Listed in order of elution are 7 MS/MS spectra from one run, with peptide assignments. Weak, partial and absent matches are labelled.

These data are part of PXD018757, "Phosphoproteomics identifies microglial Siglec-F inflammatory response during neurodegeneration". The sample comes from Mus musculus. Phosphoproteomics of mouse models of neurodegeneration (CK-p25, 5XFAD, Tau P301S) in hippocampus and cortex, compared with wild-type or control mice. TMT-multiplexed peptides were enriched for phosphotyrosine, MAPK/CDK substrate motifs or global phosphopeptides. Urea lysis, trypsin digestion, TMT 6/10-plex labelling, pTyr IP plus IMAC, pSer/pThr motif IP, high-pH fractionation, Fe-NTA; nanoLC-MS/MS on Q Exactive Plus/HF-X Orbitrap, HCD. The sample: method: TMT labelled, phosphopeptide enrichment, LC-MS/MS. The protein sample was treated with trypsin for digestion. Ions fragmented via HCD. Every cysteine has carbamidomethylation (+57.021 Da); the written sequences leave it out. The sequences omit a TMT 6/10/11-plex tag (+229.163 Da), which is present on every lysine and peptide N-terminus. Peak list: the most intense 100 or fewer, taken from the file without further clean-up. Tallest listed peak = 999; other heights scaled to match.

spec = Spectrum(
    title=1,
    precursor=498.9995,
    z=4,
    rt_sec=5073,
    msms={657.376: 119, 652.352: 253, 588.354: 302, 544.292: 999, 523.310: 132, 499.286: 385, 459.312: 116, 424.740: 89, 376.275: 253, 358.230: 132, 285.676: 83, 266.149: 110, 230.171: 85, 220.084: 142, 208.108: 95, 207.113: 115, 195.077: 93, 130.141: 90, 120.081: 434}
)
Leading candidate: QADLSFSS(ph)PVEM(ox)K
Certainty: uncertain
Runners-up: QADLS(ph)FSSPVEM(ox)K [outside chance]; QADLSFS(ph)SPVEM(ox)K [outside chance]
The doubt is over which residue is modified.
Protein match: Heterogeneous nuclear ribonucleoproteins C1/C2 (Hnrnpc, Q9Z204)
Assignments (best match):
y1	376.275
y2	523.310
y3	652.352
y5++	424.740
b1	358.230
b3	544.292
b4	657.376
y2-CH4SO	459.312
y3-CH4SO	588.354
F immonium	120.081
whole tag	230.171
reporter ion	130.141

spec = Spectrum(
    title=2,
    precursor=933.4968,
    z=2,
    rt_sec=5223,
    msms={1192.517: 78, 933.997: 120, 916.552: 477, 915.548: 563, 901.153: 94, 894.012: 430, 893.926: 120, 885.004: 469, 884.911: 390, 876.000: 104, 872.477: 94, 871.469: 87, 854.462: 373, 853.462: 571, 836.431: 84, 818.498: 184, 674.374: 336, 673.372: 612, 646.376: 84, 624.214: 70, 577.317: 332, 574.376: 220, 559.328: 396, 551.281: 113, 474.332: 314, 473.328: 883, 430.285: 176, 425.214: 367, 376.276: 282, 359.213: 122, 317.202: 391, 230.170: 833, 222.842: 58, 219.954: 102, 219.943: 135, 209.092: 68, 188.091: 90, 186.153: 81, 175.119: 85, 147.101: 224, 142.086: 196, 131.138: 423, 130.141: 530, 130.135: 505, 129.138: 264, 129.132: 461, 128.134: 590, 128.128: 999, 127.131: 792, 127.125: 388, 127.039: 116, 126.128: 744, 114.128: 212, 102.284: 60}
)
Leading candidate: SLENPT(ph)PPFTPK
Certainty: secure
Mods: phosphorylation on T6 | Protein match: Rho guanine nucleotide exchange factor 11 (Arhgef11, Q68FM7) | Stretches of unproven order: P5-T6, P8-F9
Assignments:
y1	376.276
y2	473.328
y3	574.376
y5	818.498
y6	915.548
b1	317.202
b2	430.285
b3	559.328
b4	673.372
b6-H3PO4	853.462
whole tag	230.170
reporter ion	126.128
reporter ion	127.125
reporter ion	127.131
reporter ion	128.128
reporter ion	128.134
reporter ion	129.132
reporter ion	129.138
reporter ion	130.135
reporter ion	130.141
reporter ion	131.138
y2 13C	474.332
b4 13C	674.374
b6-H3PO4 13C	854.462
y6 13C	916.552

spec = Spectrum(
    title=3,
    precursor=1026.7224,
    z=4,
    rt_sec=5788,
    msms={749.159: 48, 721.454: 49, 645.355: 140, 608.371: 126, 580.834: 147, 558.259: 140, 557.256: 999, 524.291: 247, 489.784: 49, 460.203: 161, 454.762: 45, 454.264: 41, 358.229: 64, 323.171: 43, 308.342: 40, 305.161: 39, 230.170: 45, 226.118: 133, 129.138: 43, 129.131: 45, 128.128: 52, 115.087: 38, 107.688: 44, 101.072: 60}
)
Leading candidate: QLHIEGAS(ph)LELSDDDTESKTS(ph)DVNDTQPPQSE
Certainty: outside chance
Runners-up: QLHIEGAS(ph)LELSDDDTES(ph)KTSDVNDTQPPQSE [outside chance]; QLHIEGAS(ph)LELS(ph)DDDTESKTSDVNDTQPPQSE [outside chance]; QLHIEGAS(ph)LELSDDDTESKT(ph)SDVNDTQPPQSE [outside chance]
The doubt is over which residue is modified.
Assignments (best match):
y4	460.203
y5	557.256
b1	358.229
b3	608.371
b4	721.454
b6++	454.264
b7++	489.784
b8-H3PO4++	524.291
b9-H3PO4++	580.834
b10-H3PO4++	645.355
internal QP	226.118
internal QPP	323.171
Q immonium	101.072
whole tag	230.170
reporter ion	128.128
reporter ion	129.131
reporter ion	129.138
b6++ 13C	454.762
y5 13C	558.259

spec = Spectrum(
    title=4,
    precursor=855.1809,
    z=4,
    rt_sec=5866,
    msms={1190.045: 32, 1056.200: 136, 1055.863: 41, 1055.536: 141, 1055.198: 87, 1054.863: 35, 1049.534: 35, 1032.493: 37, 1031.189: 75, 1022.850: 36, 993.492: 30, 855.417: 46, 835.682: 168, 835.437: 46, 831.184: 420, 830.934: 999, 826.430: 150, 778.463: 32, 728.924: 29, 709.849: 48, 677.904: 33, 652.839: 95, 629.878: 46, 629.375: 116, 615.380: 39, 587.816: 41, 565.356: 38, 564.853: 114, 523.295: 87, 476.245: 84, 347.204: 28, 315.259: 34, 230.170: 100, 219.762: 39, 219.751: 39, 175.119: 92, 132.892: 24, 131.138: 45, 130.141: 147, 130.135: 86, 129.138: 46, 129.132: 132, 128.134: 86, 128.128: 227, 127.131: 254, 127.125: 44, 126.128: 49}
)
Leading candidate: LLKEGEEPTVY(ph)SDDEEPKDETAR
Certainty: uncertain
Runners-up: LLKEGEEPTVYS(ph)DDEEPKDETAR [outside chance]; LLKEGEEPT(ph)VYSDDEEPKDETAR [outside chance]
The doubt is over which residue is modified.
Protein match: Membrane-associated progesterone receptor component 1 (Pgrmc1, O55022)
Assignments (best match):
y1	175.119
y3	347.204
y4	476.245
y7++	523.295
y8++	587.816
y10++	709.849
b6++	564.853
b7++	629.375
b8++	677.904
a1	315.259
whole tag	230.170
reporter ion	126.128
reporter ion	127.125
reporter ion	127.131
reporter ion	128.128
reporter ion	128.134
reporter ion	129.132
reporter ion	129.138
reporter ion	130.135
reporter ion	130.141
reporter ion	131.138
b6++ 13C	565.356
b7++ 13C	629.878

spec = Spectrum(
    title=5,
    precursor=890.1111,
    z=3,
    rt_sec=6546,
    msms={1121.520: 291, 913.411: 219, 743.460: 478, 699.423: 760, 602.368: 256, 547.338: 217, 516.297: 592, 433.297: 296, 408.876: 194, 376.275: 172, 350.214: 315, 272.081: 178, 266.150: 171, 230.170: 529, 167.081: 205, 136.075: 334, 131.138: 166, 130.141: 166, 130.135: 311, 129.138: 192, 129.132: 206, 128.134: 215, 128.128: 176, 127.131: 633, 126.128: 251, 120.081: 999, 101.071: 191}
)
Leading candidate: YFDEEFTAQTITIT(ph)PPEK
Certainty: outside chance
Runners-up: YFDEEFTAQTIT(ph)ITPPEK [outside chance]; YFDEEFT(ph)AQTITITPPEK [outside chance]; YFDEEFTAQT(ph)ITITPPEK [outside chance]
The doubt is over which residue is modified.
Assignments (best match):
y1	376.275
y3	602.368
y4	699.423
y4++	350.214
b5	913.411
Q immonium	101.071
F immonium	120.081
Y immonium	136.075
whole tag	230.170
reporter ion	126.128
reporter ion	127.131
reporter ion	128.128
reporter ion	128.134
reporter ion	129.132
reporter ion	129.138
reporter ion	130.135
reporter ion	130.141
reporter ion	131.138

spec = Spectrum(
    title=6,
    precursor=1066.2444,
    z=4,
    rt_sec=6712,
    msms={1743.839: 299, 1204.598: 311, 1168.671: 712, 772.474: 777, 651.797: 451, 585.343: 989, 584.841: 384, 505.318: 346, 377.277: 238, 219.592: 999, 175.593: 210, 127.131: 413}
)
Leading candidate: GHDLS(ph)PLASDILTNTS(ph)GSMDEGDDYLPPTTPAVEK
Certainty: outside chance
Runners-up: GHDLS(ph)PLASDILTNTSGS(ph)MDEGDDYLPPTTPAVEK [outside chance]; GHDLS(ph)PLASDILTNT(ph)SGSMDEGDDYLPPTTPAVEK [outside chance]; GHDLS(ph)PLASDILTNTSGSMDEGDDY(ph)LPPTTPAVEK [outside chance]
The doubt is over which residue is modified.
Assignments (best match):
y2	505.318
y5	772.474
y9	1168.671
y9++	584.841
b10++	651.797
b14	1743.839
reporter ion	127.131

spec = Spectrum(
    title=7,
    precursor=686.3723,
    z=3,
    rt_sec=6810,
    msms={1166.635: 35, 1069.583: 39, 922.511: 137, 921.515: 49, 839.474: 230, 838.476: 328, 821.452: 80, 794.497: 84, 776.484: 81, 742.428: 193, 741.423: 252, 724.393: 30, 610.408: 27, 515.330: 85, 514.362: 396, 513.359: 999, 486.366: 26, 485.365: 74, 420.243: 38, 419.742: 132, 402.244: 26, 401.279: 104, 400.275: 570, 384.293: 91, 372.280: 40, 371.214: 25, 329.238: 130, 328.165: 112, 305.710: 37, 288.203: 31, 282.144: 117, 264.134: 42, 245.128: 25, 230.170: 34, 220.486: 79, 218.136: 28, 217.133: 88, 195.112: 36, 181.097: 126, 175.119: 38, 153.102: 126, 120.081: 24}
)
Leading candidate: VAIPPSPFT(ph)PPELNLR
Certainty: probable
Mods: phosphorylation on T9 | Protein match: Family with sequence similarity 217, member B (Fam217b, A2AJW5) | Stretches of unproven order: P5-S6, P7-T9, P11-E12
Assignments:
y1	175.119
y2	288.203
y3	402.244
y4	515.330
y6	741.423
y6++	371.214
y7	838.476
y7++	419.742
b1	329.238
b2	400.275
b3	513.359
b4	610.408
b6	794.497
y6-NH3	724.393
y7-NH3	821.452
y8-H3PO4	921.515
b6-H2O	776.484
a2	372.280
a3	485.365
internal PP	195.112
internal PF-CO	217.133
internal PF	245.128
internal PPS-H2O	264.134
internal PPS	282.144
F immonium	120.081
whole tag	230.170
internal PF-CO 13C	218.136
b2 13C	401.279
y7++ 13C	420.243
a3 13C	486.366
b3 13C	514.362
y6 13C	742.428
y7 13C	839.474